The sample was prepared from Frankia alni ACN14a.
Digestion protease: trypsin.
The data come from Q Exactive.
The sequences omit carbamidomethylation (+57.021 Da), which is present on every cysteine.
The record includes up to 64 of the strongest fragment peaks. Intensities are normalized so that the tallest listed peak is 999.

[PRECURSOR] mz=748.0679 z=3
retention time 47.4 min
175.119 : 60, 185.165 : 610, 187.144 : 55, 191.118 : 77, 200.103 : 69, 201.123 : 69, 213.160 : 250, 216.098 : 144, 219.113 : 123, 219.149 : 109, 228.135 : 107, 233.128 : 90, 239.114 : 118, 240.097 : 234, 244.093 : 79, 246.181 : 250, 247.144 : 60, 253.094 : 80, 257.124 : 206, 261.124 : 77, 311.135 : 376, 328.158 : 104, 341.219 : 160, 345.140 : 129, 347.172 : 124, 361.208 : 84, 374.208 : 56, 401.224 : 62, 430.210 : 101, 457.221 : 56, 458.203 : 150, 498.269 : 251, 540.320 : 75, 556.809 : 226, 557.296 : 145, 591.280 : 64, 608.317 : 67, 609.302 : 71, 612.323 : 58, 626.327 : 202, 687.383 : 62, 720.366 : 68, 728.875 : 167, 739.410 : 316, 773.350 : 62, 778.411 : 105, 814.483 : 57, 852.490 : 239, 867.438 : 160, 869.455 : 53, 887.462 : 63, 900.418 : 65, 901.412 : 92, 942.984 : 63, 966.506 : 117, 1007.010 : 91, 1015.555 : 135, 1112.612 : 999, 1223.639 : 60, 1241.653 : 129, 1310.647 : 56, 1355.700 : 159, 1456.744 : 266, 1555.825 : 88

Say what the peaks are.
- 246.181: y2
- 361.208: y3
- 498.269: y4
- 626.327: y5
- 739.410: y6
- 852.490: y7
- 1015.555: y8
- 1112.612: y9
- 556.809: y9++
- 1241.653: y10
- 1355.700: y11
- 1456.744: y12
- 728.875: y12++
- 1555.825: y13
- 778.411: y13++
- 887.462: y15++
- 213.160: b2
- 341.219: b3
- 540.320: b5
- 687.383: b6
- 608.317: y5-H2O
- 609.302: y5-NH3
- 1223.639: y10-H2O
- 612.323: y10-H2O++
- 720.366: y12-NH3++
- 942.984: y16-NH3++
- 1007.010: y17-NH3++
- 185.165: a2
- 191.118: int AF-CO
- 200.103: int QA
- 201.123: int VT
- 216.098: int TN
- 219.113: int AF
- 219.149: int FV-CO
- 228.135: int VQ
- 233.128: int PY-CO
- 244.093: int NE
- 247.144: int FV
- 253.094: int HD
- 257.124: int QQ
- 261.124: int PY
- 345.140: int TNE
- 347.172: int QAF
- 374.208: int PYL

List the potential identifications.
IVQQAFVTNEPYLLQHDVK (very high)

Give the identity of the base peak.
That's y9 at m/z 1112.612, in other words the last 9 residues (PYLLQHDVK), charge 1+.

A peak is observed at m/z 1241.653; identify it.
Peak m/z 1241.653 -> y10: the last 10 residues (EPYLLQHDVK), charge 1+.

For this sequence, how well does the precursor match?
m/z (calc) = 748.0671; error = +1.1 ppm.